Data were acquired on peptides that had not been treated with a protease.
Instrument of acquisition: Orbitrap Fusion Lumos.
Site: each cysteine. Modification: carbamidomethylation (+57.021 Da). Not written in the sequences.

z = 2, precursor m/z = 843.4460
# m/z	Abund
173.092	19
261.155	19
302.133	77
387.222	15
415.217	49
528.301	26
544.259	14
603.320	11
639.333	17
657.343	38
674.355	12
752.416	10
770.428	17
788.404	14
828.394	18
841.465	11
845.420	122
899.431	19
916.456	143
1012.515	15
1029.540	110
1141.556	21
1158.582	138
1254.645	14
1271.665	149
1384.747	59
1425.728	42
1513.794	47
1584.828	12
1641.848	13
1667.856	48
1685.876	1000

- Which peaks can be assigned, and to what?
  b2 = 173.092, y2 = 261.155, b3 = 302.133, a4 = 387.222, b4 = 415.217, b5 = 528.301, y5 = 603.320, b6-H2O = 639.333, b6 = 657.343, y6 = 674.355, b7-H2O = 752.416, b7 = 770.428, y7 = 788.404, y8-NH3 = 828.394, b8 = 841.465, y8 = 845.420, y9-NH3 = 899.431, y9 = 916.456, y10 = 1029.540, y11-NH3 = 1141.556, y11 = 1158.582, y12-NH3 = 1254.645, y12 = 1271.665, y13 = 1384.747, b14 = 1425.728, y14 = 1513.794, y15 = 1584.828, prec = 1685.876

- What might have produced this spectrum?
  TAEILELAGNAARDNK
Probability: 0.99
Not ruled out: nothing close

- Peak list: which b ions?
  b2, b3, b4, b5, b6, b7, b8 and b14.